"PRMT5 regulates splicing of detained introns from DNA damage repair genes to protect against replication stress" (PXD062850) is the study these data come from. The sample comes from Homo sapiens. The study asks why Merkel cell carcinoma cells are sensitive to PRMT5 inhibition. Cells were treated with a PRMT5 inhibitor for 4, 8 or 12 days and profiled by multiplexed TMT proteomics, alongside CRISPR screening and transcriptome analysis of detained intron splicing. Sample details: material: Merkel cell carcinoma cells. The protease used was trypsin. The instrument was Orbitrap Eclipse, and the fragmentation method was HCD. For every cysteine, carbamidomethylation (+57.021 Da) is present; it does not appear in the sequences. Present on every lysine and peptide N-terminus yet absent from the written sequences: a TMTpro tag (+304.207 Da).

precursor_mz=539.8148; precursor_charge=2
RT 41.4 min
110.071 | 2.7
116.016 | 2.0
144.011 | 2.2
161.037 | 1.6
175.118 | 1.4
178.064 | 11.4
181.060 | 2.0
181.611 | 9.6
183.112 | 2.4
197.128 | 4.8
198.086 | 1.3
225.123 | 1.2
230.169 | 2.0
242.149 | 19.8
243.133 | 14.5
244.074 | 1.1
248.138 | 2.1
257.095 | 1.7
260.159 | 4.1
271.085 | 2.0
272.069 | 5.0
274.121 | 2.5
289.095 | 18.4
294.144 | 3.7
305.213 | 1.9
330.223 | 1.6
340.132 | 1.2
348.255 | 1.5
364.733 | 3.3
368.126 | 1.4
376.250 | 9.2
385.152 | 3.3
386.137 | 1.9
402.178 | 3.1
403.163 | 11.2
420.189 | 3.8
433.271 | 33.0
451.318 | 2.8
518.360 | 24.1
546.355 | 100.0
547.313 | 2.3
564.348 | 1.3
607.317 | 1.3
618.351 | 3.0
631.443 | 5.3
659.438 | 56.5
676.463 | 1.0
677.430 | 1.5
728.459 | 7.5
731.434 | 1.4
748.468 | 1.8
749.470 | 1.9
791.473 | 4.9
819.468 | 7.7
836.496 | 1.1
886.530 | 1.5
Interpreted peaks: 260.159 is y2, 420.189 is y3, 376.250 is b1, 433.271 is b2, 546.355 is b3, 659.438 is b4, 819.468 is b5, 242.149 is y2-H2O, 243.133 is y2-NH3, 402.178 is y3-H2O, 403.163 is y3-NH3, 348.255 is a1, 518.360 is a3, 631.443 is a4, 791.473 is a5, 274.121 is IC internal, 289.095 is CQ internal, 305.213 is intact tag
Peptide call: AGIICQL
ID confidence: 0.95
Mods: only the fixed ones
Mass error: -2.5 ppm
Bond coverage: 5 of 6
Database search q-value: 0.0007
Protein: DNA replication licensing factor MCM4 (MCM4, P33991)
Location: 601-607
Species: Homo sapiens
Observed mass: 1077.615 Da
Peptide ends: one end was not made by the enzyme